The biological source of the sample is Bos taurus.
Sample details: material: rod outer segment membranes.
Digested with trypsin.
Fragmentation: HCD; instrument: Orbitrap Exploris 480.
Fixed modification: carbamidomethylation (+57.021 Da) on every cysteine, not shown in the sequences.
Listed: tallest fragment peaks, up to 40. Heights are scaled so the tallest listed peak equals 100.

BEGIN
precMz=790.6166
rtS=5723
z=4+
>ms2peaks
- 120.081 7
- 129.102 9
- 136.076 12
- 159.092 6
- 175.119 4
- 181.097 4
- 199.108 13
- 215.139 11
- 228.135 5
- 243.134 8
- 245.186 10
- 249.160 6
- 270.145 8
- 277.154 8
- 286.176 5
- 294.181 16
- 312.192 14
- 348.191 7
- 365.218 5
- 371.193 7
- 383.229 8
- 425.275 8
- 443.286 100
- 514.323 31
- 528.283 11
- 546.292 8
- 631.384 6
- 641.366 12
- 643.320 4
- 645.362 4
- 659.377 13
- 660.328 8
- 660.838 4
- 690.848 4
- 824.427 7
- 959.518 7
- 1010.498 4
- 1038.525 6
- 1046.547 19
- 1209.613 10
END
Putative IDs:
- LNWDDRTVNDLEDSYGQQWTYEQRK	low, 60%
- anything else	low, 40%
Neutral mass: 3158.437 Da
Fragment assignments: y1-H2O 129.102 | imm(Y) 136.076 | imm(W) 159.092 | b2 228.135 | y6 824.427 | y7 1010.498